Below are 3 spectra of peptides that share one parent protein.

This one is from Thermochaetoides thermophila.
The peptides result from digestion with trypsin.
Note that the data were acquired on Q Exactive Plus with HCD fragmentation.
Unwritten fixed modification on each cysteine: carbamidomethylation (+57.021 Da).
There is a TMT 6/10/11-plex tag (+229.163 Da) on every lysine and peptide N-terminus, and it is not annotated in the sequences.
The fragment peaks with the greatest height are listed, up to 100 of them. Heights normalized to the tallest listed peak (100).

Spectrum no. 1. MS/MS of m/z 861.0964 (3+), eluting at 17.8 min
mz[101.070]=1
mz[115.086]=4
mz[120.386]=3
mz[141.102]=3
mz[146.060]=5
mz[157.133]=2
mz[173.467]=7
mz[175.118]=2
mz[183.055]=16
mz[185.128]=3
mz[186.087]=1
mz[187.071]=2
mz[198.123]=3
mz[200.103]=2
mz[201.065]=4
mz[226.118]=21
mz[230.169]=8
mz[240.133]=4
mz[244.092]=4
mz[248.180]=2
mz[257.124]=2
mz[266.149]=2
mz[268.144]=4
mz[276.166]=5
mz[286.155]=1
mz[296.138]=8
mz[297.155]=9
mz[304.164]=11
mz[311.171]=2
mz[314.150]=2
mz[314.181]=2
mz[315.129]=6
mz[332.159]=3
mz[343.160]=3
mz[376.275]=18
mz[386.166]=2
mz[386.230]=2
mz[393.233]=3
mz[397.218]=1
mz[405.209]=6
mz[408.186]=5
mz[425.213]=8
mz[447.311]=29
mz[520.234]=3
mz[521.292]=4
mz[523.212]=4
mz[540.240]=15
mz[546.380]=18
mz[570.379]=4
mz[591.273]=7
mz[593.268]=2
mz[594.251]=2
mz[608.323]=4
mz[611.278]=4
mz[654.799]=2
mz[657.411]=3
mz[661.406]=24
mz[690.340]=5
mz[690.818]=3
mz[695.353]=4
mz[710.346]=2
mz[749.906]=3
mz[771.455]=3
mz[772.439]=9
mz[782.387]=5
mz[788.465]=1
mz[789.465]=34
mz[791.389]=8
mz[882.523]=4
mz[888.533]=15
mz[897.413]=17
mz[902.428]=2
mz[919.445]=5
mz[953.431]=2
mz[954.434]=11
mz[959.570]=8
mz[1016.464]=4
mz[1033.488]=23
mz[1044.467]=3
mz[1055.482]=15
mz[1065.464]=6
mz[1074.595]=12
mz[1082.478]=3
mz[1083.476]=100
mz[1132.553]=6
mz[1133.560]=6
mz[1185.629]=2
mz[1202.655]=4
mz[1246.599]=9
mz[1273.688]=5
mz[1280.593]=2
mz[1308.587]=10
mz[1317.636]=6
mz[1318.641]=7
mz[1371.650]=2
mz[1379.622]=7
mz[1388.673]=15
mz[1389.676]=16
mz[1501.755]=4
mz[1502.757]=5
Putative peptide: YQSSSDGEPQAQDAVQDVAK (confidence 99%)
Explained peaks: 101.070: imm(Q); 187.071: internal-GE; 198.123: internal-PQ-CO; 200.103: internal-QA; 226.118: internal-PQ; 230.169: whole tag; 244.092: internal-QD; 297.155: internal-PQA; 315.129: internal-AQD; 343.160: internal-VQD; 376.275: y1; 386.166: internal-AQDA; 386.230: y5-H2O^2; 393.233: b1; 425.213: internal-PQAQ; 447.311: y2; 521.292: b2; 540.240: internal-PQAQD; 546.380: y3; 608.323: b3; 611.278: internal-PQAQDA; 661.406: y4; 695.353: b4; 749.906: y12^2; 771.455: y5-H2O; 772.439: y5-NH3; 782.387: b5; 789.465: y5; 888.533: y6; 897.413: b6; 954.434: b7; 959.570: y7; 1055.482: a8; 1065.464: b8-H2O; 1074.595: y8; 1083.476: b8; 1185.629: y9-NH3; 1202.655: y9; 1273.688: y10; 1280.593: a10; 1308.587: b10; 1379.622: b11

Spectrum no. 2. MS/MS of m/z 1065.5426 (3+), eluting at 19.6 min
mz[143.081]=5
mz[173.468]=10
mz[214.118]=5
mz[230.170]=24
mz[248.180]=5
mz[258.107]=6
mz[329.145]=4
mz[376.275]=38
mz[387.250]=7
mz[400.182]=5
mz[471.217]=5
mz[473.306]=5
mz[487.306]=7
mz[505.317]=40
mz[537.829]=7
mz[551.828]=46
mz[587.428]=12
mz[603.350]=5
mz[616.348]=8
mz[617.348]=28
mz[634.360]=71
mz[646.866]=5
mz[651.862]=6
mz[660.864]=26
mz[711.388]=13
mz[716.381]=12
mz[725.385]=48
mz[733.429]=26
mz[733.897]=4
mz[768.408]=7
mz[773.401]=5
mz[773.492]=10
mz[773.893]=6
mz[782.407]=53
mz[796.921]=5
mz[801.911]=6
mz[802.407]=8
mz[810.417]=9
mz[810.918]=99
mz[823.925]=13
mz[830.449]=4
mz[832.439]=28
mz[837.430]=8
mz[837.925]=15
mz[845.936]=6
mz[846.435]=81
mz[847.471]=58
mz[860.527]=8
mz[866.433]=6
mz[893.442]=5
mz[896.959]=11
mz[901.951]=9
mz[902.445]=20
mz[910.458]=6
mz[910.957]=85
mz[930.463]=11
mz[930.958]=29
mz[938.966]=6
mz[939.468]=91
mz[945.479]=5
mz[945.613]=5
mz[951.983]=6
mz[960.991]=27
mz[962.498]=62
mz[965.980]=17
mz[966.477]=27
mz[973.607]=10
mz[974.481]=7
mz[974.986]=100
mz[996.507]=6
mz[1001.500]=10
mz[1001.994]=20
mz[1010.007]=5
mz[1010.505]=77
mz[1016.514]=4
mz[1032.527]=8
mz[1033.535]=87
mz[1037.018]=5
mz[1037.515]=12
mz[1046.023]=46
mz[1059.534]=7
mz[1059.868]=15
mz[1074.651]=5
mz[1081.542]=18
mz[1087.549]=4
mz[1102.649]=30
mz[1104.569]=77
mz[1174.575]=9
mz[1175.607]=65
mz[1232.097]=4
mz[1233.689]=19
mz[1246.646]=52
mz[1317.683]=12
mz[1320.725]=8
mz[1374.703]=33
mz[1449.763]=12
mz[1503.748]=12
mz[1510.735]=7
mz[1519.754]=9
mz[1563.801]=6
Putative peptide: KGESLEMSENGAEGAAAAADNVEEK (confidence 99%)
Explained peaks: 143.081: internal-AA; 214.118: internal-NV; 230.170: whole tag; 258.107: internal-GAE; 329.145: internal-DNV; 376.275: y1; 387.250: b3^2; 400.182: internal-ADNV; 487.306: b5^2; 505.317: y2; 551.828: b6^2; 587.428: b1; 616.348: y3-H2O; 617.348: b7^2; 634.360: y3; 651.862: b8-H2O^2; 660.864: b8^2; 716.381: b9-H2O^2; 725.385: b9^2; 733.429: y4; 773.401: b10-H2O^2; 773.492: b3; 773.893: b10-NH3^2; 782.407: b10^2; 801.911: b11-H2O^2; 802.407: b11-NH3^2; 810.918: b11^2; 830.449: y5-NH3; 837.430: b12-H2O^2; 837.925: b12-NH3^2; 846.435: b12^2; 847.471: y5; 860.527: b4; 901.951: b13-H2O^2; 902.445: b13-NH3^2; 910.957: b13^2; 930.463: b14-H2O^2; 930.958: b14-NH3^2; 939.468: b14^2; 945.479: y6-NH3; 945.613: a5; 962.498: y6; 965.980: b15-H2O^2; 966.477: b15-NH3^2; 973.607: b5; 974.986: b15^2; 1001.500: b16-H2O^2; 1001.994: b16-NH3^2; 1010.505: b16^2; 1016.514: y7-NH3; 1033.535: y7; 1037.018: b17-H2O^2; 1037.515: b17-NH3^2; 1046.023: b17^2; 1059.534: precursor-H2O^3; 1059.868: precursor-NH3^3; 1074.651: a6; 1081.542: b18^2; 1087.549: y8-NH3; 1102.649: b6; 1104.569: y8; 1174.575: b20^2; 1175.607: y9; 1233.689: b7; 1246.646: y10; 1317.683: y11; 1320.725: b8; 1374.703: y12; 1449.763: b9; 1503.748: y13; 1563.801: b10

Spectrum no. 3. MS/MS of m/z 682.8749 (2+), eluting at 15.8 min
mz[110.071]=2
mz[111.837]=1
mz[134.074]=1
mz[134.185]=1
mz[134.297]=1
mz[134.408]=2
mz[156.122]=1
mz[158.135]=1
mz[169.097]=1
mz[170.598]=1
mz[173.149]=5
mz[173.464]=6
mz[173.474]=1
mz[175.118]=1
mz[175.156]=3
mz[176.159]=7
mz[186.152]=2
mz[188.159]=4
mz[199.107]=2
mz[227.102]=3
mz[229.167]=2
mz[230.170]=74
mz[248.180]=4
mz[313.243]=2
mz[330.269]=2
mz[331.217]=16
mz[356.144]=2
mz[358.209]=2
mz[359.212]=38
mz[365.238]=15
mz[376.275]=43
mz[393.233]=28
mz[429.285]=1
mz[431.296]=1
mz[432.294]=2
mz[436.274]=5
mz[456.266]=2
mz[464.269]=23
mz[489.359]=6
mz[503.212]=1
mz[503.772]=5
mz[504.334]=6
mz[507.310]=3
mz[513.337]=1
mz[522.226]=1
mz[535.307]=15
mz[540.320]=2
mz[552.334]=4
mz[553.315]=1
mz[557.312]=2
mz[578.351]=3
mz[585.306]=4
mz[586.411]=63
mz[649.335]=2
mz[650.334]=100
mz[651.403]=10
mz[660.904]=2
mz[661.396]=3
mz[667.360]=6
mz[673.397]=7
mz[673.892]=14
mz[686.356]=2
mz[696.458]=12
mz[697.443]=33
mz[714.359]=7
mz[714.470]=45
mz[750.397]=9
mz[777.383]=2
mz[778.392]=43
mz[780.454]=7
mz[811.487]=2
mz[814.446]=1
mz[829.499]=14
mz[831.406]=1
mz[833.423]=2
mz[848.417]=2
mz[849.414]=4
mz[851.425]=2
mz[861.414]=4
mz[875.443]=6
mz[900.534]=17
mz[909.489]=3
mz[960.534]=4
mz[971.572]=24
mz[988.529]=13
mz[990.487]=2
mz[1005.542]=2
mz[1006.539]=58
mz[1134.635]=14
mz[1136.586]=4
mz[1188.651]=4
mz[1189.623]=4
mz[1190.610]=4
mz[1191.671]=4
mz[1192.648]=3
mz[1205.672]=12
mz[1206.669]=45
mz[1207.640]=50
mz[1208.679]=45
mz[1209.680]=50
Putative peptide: EPEEFQK (confidence 98%)
Explained peaks: 230.170: whole tag; 331.217: a1; 359.212: b1; 376.275: y1; 456.266: b2; 503.772: y6^2; 504.334: y2; 557.312: a3; 585.306: b3; 651.403: y3; 833.423: a5; 861.414: b5; 909.489: y5; 988.529: y6-H2O; 1006.539: y6

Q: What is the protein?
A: Major facilitator superfamily (MFS) profile domain-containing protein (CTHT_0042430, G0SAI7, Chaetomium thermophilum).

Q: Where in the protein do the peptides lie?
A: YQSSSDGEPQAQDAVQDVAK (8-27), EPEEFQK (250-256), KGESLEMSENGAEGAAAAADNVEEK (501-525).

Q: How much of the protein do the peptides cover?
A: 52 out of 527 residues (10%).